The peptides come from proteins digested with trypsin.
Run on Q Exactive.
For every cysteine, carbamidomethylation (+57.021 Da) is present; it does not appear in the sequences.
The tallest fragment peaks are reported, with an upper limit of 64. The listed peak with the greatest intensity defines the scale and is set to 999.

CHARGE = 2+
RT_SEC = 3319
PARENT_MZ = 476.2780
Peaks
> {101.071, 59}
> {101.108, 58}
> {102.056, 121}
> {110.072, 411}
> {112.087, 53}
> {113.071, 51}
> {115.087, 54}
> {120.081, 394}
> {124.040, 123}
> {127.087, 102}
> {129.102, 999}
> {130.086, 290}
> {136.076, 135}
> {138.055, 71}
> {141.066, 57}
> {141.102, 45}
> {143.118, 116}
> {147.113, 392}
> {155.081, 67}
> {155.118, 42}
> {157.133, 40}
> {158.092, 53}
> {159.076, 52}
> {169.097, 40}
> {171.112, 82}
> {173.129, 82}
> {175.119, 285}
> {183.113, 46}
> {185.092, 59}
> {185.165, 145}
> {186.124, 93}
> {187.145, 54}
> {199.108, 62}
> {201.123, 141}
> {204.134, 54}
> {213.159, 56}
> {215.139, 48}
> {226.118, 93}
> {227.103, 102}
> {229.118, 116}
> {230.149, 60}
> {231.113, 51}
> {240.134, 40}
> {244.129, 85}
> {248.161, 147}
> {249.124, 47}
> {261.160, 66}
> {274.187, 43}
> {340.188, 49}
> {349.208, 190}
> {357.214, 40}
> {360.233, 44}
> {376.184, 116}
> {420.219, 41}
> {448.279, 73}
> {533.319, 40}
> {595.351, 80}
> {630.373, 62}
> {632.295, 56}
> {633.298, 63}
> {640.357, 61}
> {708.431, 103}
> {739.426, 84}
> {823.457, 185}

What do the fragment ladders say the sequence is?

Charge 2+ and m/z 476.2780 put the neutral mass of the precursor at 950.541 Da.

From the C-terminus, the y series, with water plus one proton (19.018) as its origin:
y1 147.113: +128.095 = K
y2 248.161: +101.048 = T
y3 349.208: +101.047 = T
y4 448.279: +99.071 = V
y5 595.351: +147.072 = F
y6 708.431: +113.080 = L/I
y7 823.457: +115.026 = D
From the end of the y ladder to the whole peptide (MH+): 128.09 = K

b-ion series, N-terminus onward, starting at 1.007 (a proton):
b2 244.129: +243.122 = a gap consistent with D + K, or R + S
b3 357.214: +113.085 = L/I

The matching peptide is KDLFVTTK; 950.544 Da is its calculated mass. Telling L from I takes more than these masses.

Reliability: high, 99%
What each peak is: 129.102 is y1-H2O | 120.081 is imm F | 147.113 is y1 | 130.086 is y1-NH3 | 349.208 is y3 | 823.457 is y7 | 248.161 is y2 | 708.431 is y6 | 227.103 is b2-NH3 | 226.118 is b2-H2O | 244.129 is b2 | 595.351 is y5 | 448.279 is y4 | 230.149 is y2-H2O | 101.108 is a1 | 340.188 is b3-NH3 | 357.214 is b3